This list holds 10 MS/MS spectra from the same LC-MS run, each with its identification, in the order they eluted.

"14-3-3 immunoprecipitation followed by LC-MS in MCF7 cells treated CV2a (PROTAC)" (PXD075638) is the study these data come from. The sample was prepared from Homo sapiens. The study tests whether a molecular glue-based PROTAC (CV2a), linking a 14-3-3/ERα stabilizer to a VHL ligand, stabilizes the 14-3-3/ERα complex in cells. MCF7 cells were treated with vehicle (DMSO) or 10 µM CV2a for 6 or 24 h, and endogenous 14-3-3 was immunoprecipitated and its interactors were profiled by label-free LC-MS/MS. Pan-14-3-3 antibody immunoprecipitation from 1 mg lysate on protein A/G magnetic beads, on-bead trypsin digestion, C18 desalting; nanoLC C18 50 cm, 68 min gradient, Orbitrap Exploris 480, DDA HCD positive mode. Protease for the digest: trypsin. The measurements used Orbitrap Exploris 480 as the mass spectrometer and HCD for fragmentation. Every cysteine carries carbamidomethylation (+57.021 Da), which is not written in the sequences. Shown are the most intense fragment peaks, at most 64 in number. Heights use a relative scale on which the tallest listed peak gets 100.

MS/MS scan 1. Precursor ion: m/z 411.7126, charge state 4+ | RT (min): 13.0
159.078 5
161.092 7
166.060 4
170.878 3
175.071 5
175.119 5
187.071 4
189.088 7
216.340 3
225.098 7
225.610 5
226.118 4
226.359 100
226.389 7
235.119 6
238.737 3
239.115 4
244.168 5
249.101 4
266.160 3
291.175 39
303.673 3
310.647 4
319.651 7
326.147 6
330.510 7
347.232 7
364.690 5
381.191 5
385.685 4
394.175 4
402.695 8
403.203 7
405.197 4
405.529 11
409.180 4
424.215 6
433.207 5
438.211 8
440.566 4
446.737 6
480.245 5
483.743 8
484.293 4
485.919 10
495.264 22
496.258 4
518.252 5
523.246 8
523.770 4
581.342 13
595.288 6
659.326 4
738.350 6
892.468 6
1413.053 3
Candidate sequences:
#1 STHSNKPSSHPHSLK: 0.99
Matched intensity: 34%
Source protein: Protein Shroom3 (SHROOM3, Q8TF72)
Observed mass: 1642.821 Da
Order not shown by the fragments: S1-T2, S4-K6, S8-H10, S13-K15
Assignments: y3 at 347.232, y4 at 484.293, y5 at 581.342, y5 2+ at 291.175, y8 at 892.468, y8 2+ at 446.737, y9 2+ at 495.264, y9 3+ at 330.510, y13 3+ at 485.919, b2 at 189.088, b3 at 326.147, b12 3+ at 433.207, b6-NH3 2+ at 319.651, b10-H2O 2+ at 523.246, a2 at 161.092

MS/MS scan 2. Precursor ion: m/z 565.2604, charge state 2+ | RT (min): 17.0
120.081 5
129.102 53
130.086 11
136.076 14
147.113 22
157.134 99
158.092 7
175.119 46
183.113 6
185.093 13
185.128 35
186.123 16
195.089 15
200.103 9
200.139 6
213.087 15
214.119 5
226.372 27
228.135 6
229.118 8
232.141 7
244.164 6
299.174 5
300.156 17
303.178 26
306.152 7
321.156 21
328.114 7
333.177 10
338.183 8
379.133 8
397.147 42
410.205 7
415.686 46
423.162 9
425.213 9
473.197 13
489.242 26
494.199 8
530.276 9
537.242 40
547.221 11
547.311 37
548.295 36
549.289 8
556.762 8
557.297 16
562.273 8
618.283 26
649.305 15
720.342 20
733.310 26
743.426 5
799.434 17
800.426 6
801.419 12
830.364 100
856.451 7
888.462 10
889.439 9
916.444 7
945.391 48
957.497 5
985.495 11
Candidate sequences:
#1 AIDPDEGEAGR: 0.99
Matched intensity: 47%
Source protein: Cadherin EGF LAG seven-pass G-type receptor 2 (CELSR2, Q9HCU4)
Observed mass: 1128.506 Da
Order not shown by the fragments: A1-I2, G7-E8
Assignments: y1 at 175.119, y2 at 232.141, y3 at 303.178, y5 at 489.242, y6 at 618.283, y7 at 733.310, y8 at 830.364, y8 2+ at 415.686, y9 at 945.391, y9 2+ at 473.197, b2 at 185.128, b3 at 300.156, y1-NH3 at 158.092, a2 at 157.134, internal DP-CO at 185.093, internal DP at 213.087, internal ID at 229.118, internal DPD at 328.114

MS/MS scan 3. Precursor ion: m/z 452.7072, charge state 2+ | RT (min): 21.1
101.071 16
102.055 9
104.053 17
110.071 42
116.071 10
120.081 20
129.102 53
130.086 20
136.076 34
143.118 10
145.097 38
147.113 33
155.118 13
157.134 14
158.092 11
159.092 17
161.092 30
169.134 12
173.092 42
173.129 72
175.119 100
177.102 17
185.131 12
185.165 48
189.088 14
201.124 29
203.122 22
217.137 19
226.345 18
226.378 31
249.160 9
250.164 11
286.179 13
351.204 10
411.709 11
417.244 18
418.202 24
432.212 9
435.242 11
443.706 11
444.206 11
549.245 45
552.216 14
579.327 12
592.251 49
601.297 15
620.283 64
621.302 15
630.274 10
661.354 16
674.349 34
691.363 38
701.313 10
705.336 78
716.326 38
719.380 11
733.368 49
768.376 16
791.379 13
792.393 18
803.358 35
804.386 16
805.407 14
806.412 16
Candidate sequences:
#1 TSDSYGFK: 0.99
Matched intensity: 20%
Source protein: Receptor-type tyrosine-protein phosphatase kappa (PTPRK, Q15262)
Observed mass: 903.400 Da
Order not shown by the fragments: S4-Y5, G6-F7
Assignments: y1 at 147.113, y3 at 351.204, y5 at 601.297, y6 at 716.326, y7 at 803.358, b2 at 189.088, y1-H2O at 129.102, y1-NH3 at 130.086, a2 at 161.092, prec-H2O 2+ at 443.706, immonium F at 120.081, immonium Y at 136.076, prec-H2O 2+ isotope at 444.206

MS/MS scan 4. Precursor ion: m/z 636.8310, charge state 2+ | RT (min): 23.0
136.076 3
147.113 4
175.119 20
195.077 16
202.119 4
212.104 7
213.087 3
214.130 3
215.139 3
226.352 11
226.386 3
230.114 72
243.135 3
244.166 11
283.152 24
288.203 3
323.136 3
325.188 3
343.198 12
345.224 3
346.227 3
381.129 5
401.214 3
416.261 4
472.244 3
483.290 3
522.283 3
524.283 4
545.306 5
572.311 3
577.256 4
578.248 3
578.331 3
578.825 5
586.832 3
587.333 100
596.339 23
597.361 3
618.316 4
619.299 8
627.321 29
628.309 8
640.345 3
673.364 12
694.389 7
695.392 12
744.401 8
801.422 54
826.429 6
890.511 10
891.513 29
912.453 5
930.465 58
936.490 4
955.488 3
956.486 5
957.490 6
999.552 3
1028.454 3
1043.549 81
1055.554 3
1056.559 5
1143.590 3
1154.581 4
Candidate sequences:
#1 TQLEGAQEQIR: 0.99
Matched intensity: 48%
Source protein: EF-hand calcium-binding domain-containing protein 4A (CRACR2B, Q8N4Y2)
Observed mass: 1271.647 Da
Order not shown by the fragments: T1-Q2
Assignments: y1 at 175.119, y2 at 288.203, y3 at 416.261, y4 at 545.306, y5 at 673.364, y6 at 744.401, y7 at 801.422, y7 2+ at 401.214, y8 at 930.465, y9 at 1043.549, y9 2+ at 522.283, b2 at 230.114, b3 at 343.198, b4 at 472.244, y8-H2O at 912.453, y10-NH3 at 1154.581, b2-H2O at 212.104, b2-NH3 at 213.087, b3-H2O at 325.188, a2 at 202.119, internal LE-CO at 215.139, internal LE at 243.135

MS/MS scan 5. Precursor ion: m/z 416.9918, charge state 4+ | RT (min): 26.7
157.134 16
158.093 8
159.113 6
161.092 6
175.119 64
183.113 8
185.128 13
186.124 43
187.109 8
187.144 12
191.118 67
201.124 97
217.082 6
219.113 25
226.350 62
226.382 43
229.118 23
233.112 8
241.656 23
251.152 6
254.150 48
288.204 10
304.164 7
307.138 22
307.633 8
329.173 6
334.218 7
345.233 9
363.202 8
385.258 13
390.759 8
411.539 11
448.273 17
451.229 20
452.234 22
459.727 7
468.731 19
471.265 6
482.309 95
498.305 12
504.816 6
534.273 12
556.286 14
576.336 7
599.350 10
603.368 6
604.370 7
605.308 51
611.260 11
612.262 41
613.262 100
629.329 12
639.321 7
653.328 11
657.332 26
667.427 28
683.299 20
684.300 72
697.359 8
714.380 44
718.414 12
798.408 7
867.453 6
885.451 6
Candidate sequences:
#1 STRPNTLDIGKPPLR: 0.99
Matched intensity: 24%
Source protein: C-myc promoter-binding protein (DENND4A, Q7Z401)
Observed mass: 1663.938 Da
Order not shown by the fragments: S1-N5, G10-K11
Assignments: y1 at 175.119, y2 at 288.204, y3 at 385.258, y4 at 482.309, y4 2+ at 241.656, y6 at 667.427, y6 2+ at 334.218, y7 2+ at 390.759, y8 2+ at 448.273, y9 2+ at 504.816, b5 at 556.286, b6 at 657.332, b6 2+ at 329.173, b8 at 885.451, y1-NH3 at 158.093, b6-H2O at 639.321, a2 at 161.092

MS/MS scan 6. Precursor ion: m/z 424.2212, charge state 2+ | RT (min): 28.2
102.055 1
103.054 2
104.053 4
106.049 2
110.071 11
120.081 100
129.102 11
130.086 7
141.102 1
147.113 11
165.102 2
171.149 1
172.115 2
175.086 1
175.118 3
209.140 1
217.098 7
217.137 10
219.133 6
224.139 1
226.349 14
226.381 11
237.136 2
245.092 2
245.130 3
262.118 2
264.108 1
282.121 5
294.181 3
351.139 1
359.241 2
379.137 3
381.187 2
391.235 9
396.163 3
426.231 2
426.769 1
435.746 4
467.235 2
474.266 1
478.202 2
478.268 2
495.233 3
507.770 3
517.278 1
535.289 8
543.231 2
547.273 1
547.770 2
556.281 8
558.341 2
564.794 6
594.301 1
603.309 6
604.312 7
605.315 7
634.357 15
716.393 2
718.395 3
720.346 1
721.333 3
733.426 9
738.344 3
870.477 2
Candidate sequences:
#1 MIEDAIR: 0.90
Matched intensity: 9%
Source protein: RAF proto-oncogene serine/threonine-protein kinase (RAF1, P04049)
Observed mass: 846.428 Da
Order not shown by the fragments: A5-I6
Assignments: y1 at 175.118, y3 at 359.241, y4 at 474.266, y5 at 603.309, y6 at 716.393, b2 at 245.130, a2 at 217.137, immonium E at 102.055, immonium M at 104.053

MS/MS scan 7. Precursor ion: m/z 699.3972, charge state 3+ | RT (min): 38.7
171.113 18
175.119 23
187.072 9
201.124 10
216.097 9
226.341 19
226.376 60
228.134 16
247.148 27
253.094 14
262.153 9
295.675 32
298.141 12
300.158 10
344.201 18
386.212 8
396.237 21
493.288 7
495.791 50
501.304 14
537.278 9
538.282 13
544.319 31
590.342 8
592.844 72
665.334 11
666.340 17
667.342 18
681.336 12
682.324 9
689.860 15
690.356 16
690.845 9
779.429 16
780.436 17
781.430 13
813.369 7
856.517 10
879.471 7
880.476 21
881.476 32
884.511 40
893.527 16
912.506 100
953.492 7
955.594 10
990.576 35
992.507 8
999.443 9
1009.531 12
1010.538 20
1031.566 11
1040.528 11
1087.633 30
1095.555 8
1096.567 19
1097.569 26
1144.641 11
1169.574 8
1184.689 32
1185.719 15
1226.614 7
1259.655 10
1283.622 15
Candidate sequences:
#1 RAPAPPPPQPPPPSPLIPNR: 0.99
Matched intensity: 45%
Source protein: Protein cordon-bleu (COBL, O75128)
Observed mass: 2095.170 Da
Order not shown by the fragments: R1-A4, P8-Q9, P13-I17, P18-N19
Assignments: y1 at 175.119, y3 at 386.212, y8 at 893.527, y9 at 990.576, y9 2+ at 495.791, y10 at 1087.633, y10 2+ at 544.319, y11 at 1184.689, y11 2+ at 592.844, b4 at 396.237, b5 at 493.288, b5 2+ at 247.148, b6 at 590.342, b6 2+ at 295.675, b7 2+ at 344.201, b9 at 912.506, a9 at 884.511
Probable second peptide in the scan: LNESTFDTQITK (2+), giving b2 at 228.134, y8 at 953.492, y9 at 1040.528, y10 at 1169.574, y11 at 1283.622

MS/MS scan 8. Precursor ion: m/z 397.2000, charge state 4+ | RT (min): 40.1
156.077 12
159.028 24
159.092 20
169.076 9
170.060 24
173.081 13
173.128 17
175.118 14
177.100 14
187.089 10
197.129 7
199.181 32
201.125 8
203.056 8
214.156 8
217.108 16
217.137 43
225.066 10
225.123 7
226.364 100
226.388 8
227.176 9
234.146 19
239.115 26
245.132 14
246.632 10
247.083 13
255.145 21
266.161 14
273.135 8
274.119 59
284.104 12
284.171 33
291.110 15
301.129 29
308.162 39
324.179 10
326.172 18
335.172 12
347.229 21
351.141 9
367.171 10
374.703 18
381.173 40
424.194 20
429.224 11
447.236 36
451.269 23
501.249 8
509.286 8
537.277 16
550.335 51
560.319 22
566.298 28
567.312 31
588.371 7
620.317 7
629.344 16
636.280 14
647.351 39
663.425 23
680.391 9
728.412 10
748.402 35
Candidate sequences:
#1 DWTHQGITSLYHK: 0.90
Matched intensity: 28%
Source protein: Phosphatidate phosphatase LPIN3 (LPIN3, Q9BQK8)
Observed mass: 1584.771 Da
Order not shown by the fragments: D1-I7, H12-K13
Assignments: y2 at 284.171, y3 at 447.236, y4 at 560.319, y5 at 647.351, y5 2+ at 324.179, y6 at 748.402, y6 2+ at 374.703, y2-H2O at 266.161, y3-H2O at 429.224, y5-H2O at 629.344, b2-H2O at 284.104, a2 at 274.119, internal THQ at 367.171, internal THQG at 424.194, internal SLYH at 501.249, immonium W at 159.092

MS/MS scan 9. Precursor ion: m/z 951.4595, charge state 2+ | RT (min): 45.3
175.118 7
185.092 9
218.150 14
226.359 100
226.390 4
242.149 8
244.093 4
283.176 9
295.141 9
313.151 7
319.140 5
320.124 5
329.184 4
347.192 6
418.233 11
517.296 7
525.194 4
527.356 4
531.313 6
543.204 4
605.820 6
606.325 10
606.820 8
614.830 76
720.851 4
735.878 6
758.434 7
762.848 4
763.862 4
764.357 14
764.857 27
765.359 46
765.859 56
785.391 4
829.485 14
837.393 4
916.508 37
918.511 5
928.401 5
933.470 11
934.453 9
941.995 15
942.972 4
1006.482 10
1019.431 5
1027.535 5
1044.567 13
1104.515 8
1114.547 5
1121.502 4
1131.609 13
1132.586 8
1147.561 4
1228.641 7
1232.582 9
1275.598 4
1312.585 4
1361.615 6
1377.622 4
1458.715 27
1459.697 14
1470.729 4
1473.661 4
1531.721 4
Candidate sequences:
#1 VEAAGLEGACLEAEAQQR: 0.90
Matched intensity: 5%
Source protein: Caspase recruitment domain-containing protein 10 (CARD10, Q9BWT7)
Observed mass: 1900.904 Da
Order not shown by the fragments: V1-E2, G5-L6, G8-A9, C10-Q17
Assignments: y1 at 175.118, y9 at 1104.515, y11 at 1232.582, y12 at 1361.615, y14 at 1531.721, y16 2+ at 837.393

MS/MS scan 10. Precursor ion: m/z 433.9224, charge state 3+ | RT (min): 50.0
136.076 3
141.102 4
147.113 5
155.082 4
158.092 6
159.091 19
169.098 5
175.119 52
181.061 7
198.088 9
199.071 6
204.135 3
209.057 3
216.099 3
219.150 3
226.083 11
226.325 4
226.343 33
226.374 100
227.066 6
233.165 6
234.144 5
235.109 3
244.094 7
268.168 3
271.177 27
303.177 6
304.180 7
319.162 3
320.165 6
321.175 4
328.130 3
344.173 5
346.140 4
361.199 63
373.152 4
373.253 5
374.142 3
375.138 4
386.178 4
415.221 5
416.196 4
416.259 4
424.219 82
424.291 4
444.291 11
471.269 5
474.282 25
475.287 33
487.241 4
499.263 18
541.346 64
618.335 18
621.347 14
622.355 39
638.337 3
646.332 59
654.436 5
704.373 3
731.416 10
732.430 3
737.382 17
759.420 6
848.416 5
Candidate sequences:
#1 RGDGLFLPAVVR: 0.99
Matched intensity: 33%
Source protein: Protein capicua homolog (CIC, Q96RK0)
Observed mass: 1298.745 Da
Order not shown by the fragments: R1-G4
Assignments: y1 at 175.119, y3 at 373.253, y4 at 444.291, y5 at 541.346, y5 2+ at 271.177, y6 at 654.436, b4 at 386.178, b5 at 499.263, b6 at 646.332, b7 at 759.420, y1-NH3 at 158.092, a5 at 471.269, a6 at 618.335, a7 at 731.416, internal PAV at 268.168